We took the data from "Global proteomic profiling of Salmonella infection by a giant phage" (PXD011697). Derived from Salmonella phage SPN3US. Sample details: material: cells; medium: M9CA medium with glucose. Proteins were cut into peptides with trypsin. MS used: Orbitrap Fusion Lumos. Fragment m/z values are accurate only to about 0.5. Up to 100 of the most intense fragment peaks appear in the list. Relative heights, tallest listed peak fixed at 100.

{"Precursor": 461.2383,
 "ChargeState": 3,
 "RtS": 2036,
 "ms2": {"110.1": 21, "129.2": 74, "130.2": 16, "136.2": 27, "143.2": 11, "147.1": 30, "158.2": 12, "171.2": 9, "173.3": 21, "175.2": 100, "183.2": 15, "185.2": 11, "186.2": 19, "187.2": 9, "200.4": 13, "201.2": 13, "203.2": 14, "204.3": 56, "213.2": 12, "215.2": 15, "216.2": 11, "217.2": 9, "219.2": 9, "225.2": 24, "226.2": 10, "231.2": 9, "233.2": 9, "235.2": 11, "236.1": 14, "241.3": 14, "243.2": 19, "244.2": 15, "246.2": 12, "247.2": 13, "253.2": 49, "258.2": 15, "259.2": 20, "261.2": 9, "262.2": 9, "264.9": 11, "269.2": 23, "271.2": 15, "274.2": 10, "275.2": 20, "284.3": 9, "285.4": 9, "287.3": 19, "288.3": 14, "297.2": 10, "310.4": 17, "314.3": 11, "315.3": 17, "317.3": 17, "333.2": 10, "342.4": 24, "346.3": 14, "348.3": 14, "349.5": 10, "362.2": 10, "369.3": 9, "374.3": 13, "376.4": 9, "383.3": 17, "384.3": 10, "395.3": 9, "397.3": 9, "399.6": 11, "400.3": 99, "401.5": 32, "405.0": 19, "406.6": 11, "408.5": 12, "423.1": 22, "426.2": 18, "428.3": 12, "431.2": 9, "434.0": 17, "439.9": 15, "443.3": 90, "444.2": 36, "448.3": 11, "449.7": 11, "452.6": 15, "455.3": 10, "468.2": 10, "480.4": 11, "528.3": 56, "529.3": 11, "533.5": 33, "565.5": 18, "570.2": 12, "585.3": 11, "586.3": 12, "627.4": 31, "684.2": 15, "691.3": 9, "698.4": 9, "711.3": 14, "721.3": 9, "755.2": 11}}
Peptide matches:
- DHGLM[Oxidation]NAVKPQR, 99%
Modified residues: oxidation on M5; Molecular formula: C57H96N20O18S; Cleavages seen: 8 of 11; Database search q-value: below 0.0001; Precursor neutral mass: 1380.693 Da; Residues whose order the peaks leave open: D1-H2, G3-L4, P10-Q11
Labelled peaks: 110.1 = H immonium, 175.2 = y1, 253.2 = b2, 383.3 = y3-NH3, 400.3 = y3, 423.1 = b4 or y11+++, 480.4 = y8++, 528.3 = y4, 529.3 = y4 isotope, 565.5 = y10++, 570.2 = b5, 627.4 = y5, 684.2 = b6, 698.4 = y6